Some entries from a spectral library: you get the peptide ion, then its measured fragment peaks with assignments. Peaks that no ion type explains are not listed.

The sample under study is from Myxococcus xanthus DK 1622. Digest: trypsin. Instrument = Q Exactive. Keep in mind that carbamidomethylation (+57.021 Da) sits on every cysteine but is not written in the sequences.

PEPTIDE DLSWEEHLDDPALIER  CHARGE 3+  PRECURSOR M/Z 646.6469
158.092 56 y1-NH3
159.092 149 imm. W
175.119 353 y1
201.123 999 a2
229.118 212 b2
417.244 74 y3
481.204 54 HLDD internal
530.332 88 y4
589.809 79 y10(2+)
601.364 71 y5
698.420 446 y6
718.857 58 y12(2+)
855.411 212 y14(2+)
928.476 191 y8
1041.559 155 y9
Certainty: very high

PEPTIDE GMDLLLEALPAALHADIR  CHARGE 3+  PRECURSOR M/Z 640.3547
141.103 23 PA-CO internal
143.081 28 AA internal
157.134 28 AL-CO internal
161.074 240 a2
169.097 47 PA internal
173.092 34 EA-CO internal
175.119 178 y1
183.077 28 EA-H2O internal
185.129 35 AL internal
189.069 200 b2
199.180 174 LL-CO internal
201.087 133 EA internal
201.124 169 DL-CO internal
215.139 90 LE-CO internal
227.176 167 LL internal
229.119 112 DL internal
240.134 149 PAA internal
243.134 283 LE internal
247.075 40 MD internal
282.183 23 ALP internal
288.203 812 y2
304.097 580 b3
314.171 500 LEA internal
324.129 24 HAD internal
342.203 81 DLL internal
353.219 41 ALPA internal
356.219 72 LLE internal
389.186 123 a4
417.180 215 b4
427.256 119 LLEA internal
433.743 38 y8(2+)
457.247 24 y4-NH3
474.269 77 y4
482.273 508 y9(2+)
502.272 86 a5
530.266 78 b5
538.816 80 y10(2+)
611.329 161 y5
724.409 112 y6
795.449 72 y7
866.481 128 y8
963.537 999 y9
1076.624 31 y10
1147.657 84 y11
Certainty: very high

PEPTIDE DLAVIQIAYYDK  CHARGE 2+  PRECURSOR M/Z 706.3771
101.072 34 imm. Q
129.103 122 y1-H2O
130.086 39 y1-NH3
136.076 208 imm. Y
143.118 110 AV-CO internal
147.113 104 y1
157.134 27 LA-CO internal
171.113 73 AV internal
185.129 32 LA internal
185.165 127 VI-CO internal
201.123 836 a2
213.160 36 VI internal
214.156 21 IQ-CO internal
229.118 999 b2
235.109 30 AY internal
242.150 175 IQ internal
262.140 180 y2
300.155 976 b3
313.188 66 QIA internal
341.220 38 VIQ internal
355.235 36 IQI internal
371.230 80 a4
399.223 232 b4
425.200 149 y3
442.164 24 YYD internal
476.251 69 QIAY internal
512.315 23 b5
588.266 232 y4
659.303 225 y5
772.391 225 y6
882.432 30 y7-H2O
883.425 143 y7-NH3
900.444 209 y7
1013.534 297 y8
1112.592 106 y9
1183.625 73 y10
Certainty: very high

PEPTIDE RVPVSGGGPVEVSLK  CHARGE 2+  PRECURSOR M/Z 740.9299
102.055 189 imm. E
129.102 827 y1-H2O
130.086 272 y1-NH3
147.113 999 y1
254.151 129 GPV internal
256.178 259 b2
260.197 424 y2
284.161 154 PVS internal
347.229 637 y3
404.228 242 b9(2+)
446.297 397 y4
452.299 146 b4
453.762 194 b10(2+)
518.286 451 b11(2+)
567.819 67 b12(2+)
575.341 146 y5
611.329 123 b13(2+)
710.397 234 b8
731.923 298 p-H2O(2+)
878.523 75 a10
906.517 361 b10
1035.558 796 b11
1106.636 177 a12
1134.627 334 b12
1203.644 216 b13-H2O
1221.651 353 b13
1306.746 175 y14-H2O
1334.756 235 b14
Certainty: very high

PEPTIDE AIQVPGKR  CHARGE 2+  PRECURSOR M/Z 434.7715
70.066 374 imm. P
72.082 70 imm. V
84.045 164 imm. Q-NH3
84.081 53 imm. K-NH3
86.097 880 imm. L/I
101.071 550 imm. Q
155.080 28 PG internal
157.134 999 a2
158.093 34 y1-NH3
175.119 265 y1
185.128 290 b2
200.139 130 QV-CO internal
228.134 67 QV internal
229.148 137 y4(2+)
242.150 61 IQ internal
283.176 43 PGK internal
313.187 360 b3
334.199 142 y6-NH3(2+)
342.712 59 y6(2+)
360.237 33 y3
399.252 30 y7(2+)
440.262 82 y4-NH3
457.288 824 y4
556.357 265 y5
667.389 82 y6-NH3
684.416 358 y6
Certainty: very high